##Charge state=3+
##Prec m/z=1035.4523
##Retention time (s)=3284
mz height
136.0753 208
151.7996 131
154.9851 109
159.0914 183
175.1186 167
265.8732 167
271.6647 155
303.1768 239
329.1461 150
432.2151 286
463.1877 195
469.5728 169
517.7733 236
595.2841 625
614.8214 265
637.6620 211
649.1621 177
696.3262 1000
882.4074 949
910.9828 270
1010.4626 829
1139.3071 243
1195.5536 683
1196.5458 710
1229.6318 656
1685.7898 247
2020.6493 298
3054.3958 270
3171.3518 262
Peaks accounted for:
y1 +R 175.1186
y2 +Q 303.1768
y3 +E 432.2151
y4 +Y 595.2841
y5 +T 696.3262
y6 +W 882.4074
y7 +Q 1010.4626
y9 +GQ 1195.5536
internal NDV 329.1461
imm(Y) 136.0753
imm(W) 159.0914
Rank 1: VDWDDRWINDVEDSYGQQWTYEQR as its M+1 isotope
Chance of being right: 75%
Also possible: VDWDDRWIN(deam)DVEDSYGQQWTYEQR (10%)
Protein: Sodium/potassium-transporting ATPase subunit alpha-1 (ATP1A1, P05023)
Species: Homo sapiens
Precursor neutral mass: 3103.335 Da (M+1 peak)

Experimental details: The sample comes from Homo sapiens. For digestion, trypsin was used. Fragmentation | HCD.